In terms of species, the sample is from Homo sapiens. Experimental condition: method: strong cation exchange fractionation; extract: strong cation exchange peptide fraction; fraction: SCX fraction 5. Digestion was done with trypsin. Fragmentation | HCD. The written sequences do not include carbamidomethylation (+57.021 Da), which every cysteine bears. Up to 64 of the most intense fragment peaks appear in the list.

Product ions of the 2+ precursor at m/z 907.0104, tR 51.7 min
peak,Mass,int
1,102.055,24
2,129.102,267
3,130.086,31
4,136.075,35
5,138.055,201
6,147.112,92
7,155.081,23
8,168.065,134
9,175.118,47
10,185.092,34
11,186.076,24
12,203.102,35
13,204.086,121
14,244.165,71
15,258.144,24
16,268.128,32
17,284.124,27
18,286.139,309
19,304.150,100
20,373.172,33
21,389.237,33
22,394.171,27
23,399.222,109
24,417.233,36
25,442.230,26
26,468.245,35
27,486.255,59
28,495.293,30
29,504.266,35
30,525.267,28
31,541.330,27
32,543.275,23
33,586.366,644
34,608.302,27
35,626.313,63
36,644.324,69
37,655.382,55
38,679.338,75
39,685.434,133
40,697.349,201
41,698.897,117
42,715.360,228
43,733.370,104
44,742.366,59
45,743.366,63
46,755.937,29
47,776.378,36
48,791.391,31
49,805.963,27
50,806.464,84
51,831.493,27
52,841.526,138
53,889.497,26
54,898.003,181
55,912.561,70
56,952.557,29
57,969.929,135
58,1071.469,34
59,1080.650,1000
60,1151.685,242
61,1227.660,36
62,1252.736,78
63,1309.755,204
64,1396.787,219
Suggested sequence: TTTLSGTAPAAGVVPSRVK
Conf.: 99%
Matched intensity: 72% | Source protein: Microtubule-associated protein 4 (MAP4, P27816) | Taxon: Homo sapiens | Order taken from the database: P9-A10, G12-V13, P15-V18
Identified fragments: y1 147.112 | y5 586.366 | y6 685.434 | y8 841.526 | y9 912.561 | y11 1080.650 | y12 1151.685 | y13 1252.736 | y14 1309.755 | y14 2+ 655.382 | y15 1396.787 | y15 2+ 698.897 | y17 2+ 805.963 | b2 203.102 | b3 304.150 | b4 417.233 | b5 504.266 | b8 733.370 | b14 1227.660 | y1-H2O 129.102 | y1-NH3 130.086 | b2-H2O 185.092 | b3-H2O 286.139 | b4-H2O 399.222 | b5-H2O 486.255 | b6-H2O 543.275 | b7-H2O 644.324 | b8-H2O 715.360 | a4 389.237 | p-H2O 2+ 898.003 | int. LSG 258.144 | int. PAAGVV 495.293